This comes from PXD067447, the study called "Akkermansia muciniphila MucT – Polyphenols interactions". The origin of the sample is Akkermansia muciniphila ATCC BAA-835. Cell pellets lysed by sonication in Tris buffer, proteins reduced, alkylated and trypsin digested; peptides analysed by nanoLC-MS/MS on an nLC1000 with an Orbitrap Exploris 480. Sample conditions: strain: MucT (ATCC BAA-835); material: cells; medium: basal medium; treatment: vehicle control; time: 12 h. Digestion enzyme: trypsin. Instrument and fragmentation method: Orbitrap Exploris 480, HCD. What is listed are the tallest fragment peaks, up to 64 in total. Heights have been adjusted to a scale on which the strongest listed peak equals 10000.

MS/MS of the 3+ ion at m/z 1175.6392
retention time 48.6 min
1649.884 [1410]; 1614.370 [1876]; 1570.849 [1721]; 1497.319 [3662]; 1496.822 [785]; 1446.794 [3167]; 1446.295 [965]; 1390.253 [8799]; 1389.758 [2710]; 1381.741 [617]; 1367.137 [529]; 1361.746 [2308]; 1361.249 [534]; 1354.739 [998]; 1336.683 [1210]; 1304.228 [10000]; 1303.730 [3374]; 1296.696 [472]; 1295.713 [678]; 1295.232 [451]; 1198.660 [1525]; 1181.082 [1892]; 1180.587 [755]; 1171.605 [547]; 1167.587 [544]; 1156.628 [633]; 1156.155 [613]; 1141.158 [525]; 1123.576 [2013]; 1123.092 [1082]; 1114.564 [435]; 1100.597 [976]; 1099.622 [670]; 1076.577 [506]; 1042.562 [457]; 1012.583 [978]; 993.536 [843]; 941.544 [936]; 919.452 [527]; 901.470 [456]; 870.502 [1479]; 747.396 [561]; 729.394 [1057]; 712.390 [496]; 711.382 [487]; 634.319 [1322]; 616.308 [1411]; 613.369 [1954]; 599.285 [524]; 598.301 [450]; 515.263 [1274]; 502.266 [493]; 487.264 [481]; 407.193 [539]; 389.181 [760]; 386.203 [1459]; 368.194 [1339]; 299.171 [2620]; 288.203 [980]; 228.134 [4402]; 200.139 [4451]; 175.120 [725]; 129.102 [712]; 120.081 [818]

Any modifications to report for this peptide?
No modification to report.

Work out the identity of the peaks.
immonium F 120.08; y1 175.12; a2 200.14; b2 228.13; y2 288.20; b3 299.17; b4-H2O 368.19; b4 386.20; internal-ASFT 407.19; b5-H2O 515.26; y5 613.37; b6-H2O 616.31; b6 634.32; b7-H2O 729.39; b7 747.40; y8 870.50; b9 919.45; y9 941.54; y10 1012.58; y19²⁺ 1042.56; y11 1198.66; y24-NH3²⁺ 1295.23; y24²⁺ 1303.73; y24²⁺ iso1 1304.23; y13 1354.74; y25²⁺ 1361.25; y26²⁺ 1389.76; y27²⁺ 1446.30; y27²⁺ iso1 1446.79; y28²⁺ 1496.82

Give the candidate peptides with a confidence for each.
NIASFTIGDPAQLLVNMKEKGVWAAGTVPVEIR
How sure: very high
Runners-up: none

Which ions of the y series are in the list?
y1, y2, y5, y8, y9, y10, y11, y13, y19, y24, y25, y26, y27 and y28.

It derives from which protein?
Uncharacterized protein (Amuc_1569, B2ULK3), residues 83 to 115.

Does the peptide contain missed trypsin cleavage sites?
Yes, 2: after K18 and K20.

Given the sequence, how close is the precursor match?
Calculated m/z: 1175.6360; error: +2.7 ppm.